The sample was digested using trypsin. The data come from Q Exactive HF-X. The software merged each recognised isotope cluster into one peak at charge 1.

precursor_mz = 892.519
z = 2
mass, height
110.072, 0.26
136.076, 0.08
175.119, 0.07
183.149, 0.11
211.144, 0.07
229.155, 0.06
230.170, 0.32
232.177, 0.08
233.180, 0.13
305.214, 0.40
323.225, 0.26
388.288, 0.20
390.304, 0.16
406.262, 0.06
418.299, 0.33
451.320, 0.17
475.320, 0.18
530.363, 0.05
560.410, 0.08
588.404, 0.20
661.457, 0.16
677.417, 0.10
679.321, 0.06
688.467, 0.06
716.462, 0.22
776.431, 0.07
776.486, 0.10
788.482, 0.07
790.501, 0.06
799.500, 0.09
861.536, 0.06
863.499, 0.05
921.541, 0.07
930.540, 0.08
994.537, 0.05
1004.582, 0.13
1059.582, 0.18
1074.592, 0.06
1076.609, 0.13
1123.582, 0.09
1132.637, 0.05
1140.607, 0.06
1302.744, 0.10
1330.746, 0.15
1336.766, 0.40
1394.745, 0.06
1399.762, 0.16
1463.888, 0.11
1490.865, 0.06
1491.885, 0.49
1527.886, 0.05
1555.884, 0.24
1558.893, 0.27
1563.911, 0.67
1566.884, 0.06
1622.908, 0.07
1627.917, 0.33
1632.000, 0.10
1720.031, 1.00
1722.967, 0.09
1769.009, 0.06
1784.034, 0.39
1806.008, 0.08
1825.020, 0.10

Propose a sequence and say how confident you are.
  [TMTpro]-LGLQM[Oxidation]MEK[TMTpro]PL | 99%

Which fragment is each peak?
229.16: y2, 661.46: y3, 790.50: y4, 921.54: y5, 418.30: b1, 475.32: b2, 588.40: b3, 716.46: b4, 863.50: b5, 994.54: b6, 1123.58: b7, 1555.88: b8, 211.14: y2-H2O, 1004.58: y6-CH4SO, 1132.64: y7-CH4SO, 1302.74: y9-CH4SO, 799.50: b5-CH4SO, 930.54: b6-CH4SO, 1059.58: b7-CH4SO, 1491.89: b8-CH4SO, 390.30: a1, 560.41: a3, 688.47: a4, 1527.89: a8, 1784.03: p, 305.21: intact tag

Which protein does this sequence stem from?
Transmembrane protein 14C (LOC103059846, A0A9F2WCR4), residues 186 to 195.

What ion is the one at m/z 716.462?
The peak at m/z 716.462 comes from b4, that is, the first 4 residues (LGLQ), charge 1+.

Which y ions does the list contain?
y2, y3, y4 and y5.